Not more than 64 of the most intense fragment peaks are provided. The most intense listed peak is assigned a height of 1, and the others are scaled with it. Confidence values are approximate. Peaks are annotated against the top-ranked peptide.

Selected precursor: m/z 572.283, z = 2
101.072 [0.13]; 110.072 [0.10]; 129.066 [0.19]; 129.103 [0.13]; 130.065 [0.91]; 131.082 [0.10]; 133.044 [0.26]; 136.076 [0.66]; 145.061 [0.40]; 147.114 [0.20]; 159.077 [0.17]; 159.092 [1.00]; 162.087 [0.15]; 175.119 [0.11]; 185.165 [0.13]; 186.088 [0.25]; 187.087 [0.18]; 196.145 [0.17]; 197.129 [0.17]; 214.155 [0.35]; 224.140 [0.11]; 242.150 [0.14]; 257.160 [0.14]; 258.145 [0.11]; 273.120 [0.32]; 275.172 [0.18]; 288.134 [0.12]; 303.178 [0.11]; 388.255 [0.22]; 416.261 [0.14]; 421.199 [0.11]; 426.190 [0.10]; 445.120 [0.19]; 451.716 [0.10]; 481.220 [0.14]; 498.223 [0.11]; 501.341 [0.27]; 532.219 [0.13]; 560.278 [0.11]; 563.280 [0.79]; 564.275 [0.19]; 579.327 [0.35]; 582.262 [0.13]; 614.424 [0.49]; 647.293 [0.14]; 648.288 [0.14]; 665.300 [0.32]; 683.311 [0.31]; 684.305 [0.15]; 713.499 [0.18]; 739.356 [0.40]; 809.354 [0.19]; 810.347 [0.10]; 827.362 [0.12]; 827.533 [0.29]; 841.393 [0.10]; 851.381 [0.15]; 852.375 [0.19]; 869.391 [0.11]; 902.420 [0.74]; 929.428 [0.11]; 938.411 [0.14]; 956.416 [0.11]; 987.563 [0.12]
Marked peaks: {"175.119": "y1 +R", "303.178": "y2 +Q", "416.261": "y3 +L", "579.327": "y4 +Y", "739.356": "y5 +C(+57.02)", "902.420": "y6 +Y", "451.716": "y6^2", "242.150": "b2 +QI", "841.393": "b6", "224.140": "b2-H2O", "101.072": "a1", "214.155": "a2", "563.280": "parent-H2O^2", "133.044": "Imm-C(cam)", "136.076": "Imm-Y"}
Interpretation: QIYC(+57.02)YLQR
Probability correct: 99%
PTMs: carbamidomethylation on C4
Theoretical neutral mass: 1142.5543 Da
Cleavages seen: 6 of 7
Measured neutral mass: 1142.551 Da

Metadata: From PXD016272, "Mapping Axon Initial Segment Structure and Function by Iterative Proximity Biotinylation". The specimen is from Rattus norvegicus. Biotin-treated DIV14 neurons expressing BirA* fusions; streptavidin bead capture, on-bead reduction, alkylation and trypsin digestion, C18 ZipTip cleanup; nanoLC on 15-cm EasySpray C18, 90-min gradient, Q Exactive Plus data-dependent top-10 HCD, spectral counting. Recorded for this sample: strain: Sprague-Dawley; material: primary hippocampal neurons; extract: streptavidin pull-down of biotinylated proteins. The sample was digested using trypsin. The spectra were recorded with HCD fragmentation.